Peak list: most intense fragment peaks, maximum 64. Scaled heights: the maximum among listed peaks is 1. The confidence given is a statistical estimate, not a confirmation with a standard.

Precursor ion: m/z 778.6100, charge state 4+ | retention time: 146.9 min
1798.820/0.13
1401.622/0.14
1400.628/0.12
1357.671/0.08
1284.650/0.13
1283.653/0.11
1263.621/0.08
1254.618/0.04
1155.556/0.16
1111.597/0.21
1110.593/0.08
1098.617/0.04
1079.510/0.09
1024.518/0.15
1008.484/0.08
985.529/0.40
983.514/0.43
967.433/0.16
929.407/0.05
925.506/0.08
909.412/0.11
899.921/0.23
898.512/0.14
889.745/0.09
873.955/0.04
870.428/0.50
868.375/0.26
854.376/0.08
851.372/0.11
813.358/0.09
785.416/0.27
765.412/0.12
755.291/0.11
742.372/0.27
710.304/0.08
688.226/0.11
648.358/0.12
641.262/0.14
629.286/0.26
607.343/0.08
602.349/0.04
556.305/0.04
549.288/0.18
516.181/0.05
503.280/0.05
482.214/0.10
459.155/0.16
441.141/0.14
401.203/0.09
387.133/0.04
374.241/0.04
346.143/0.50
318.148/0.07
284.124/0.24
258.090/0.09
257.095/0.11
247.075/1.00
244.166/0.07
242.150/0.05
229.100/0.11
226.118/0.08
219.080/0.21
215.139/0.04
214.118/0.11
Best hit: MDVVGTGQC(cam)HNIPC(cam)EEGDKLQLFC(cam)FR isolated at M+1
Est. probability: 85%
Formula: C131H204N38O42S4
Theoretical neutral mass: 3109.3878 Da
Bond coverage: 10 of 25
Protein match: Gamma-interferon-inducible protein 16 (IFI16, Q16666)
Order taken from the database: M1-D2, V4-I12, P13-E16, G17-D18, C24-R26
Annotated peaks:
ion	m/z
a2	219.080
int. LQ	242.150
b2	247.075
int. PC(cam)	258.090
a3	318.148
b3	346.143
int. PC(cam)E	387.133
y3	482.214
y8^2	556.305
y4	629.286
int. PC(cam)EEGD	688.226
y5	742.372
y6	870.428
y14^2	899.921
y7	983.514
y8	1111.597
y10	1283.653
y10 isotope	1284.650
y14	1798.820

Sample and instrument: Organism: Homo sapiens. Conditions of this sample: material: colon mucosa biopsy (sigmoid); clinical group: ulcerative colitis (non-inflamed tissue); method: nanoLC C18, Q Exactive Plus, positive DDA, label-free. The digestion used trypsin. Peptides were fragmented with HCD.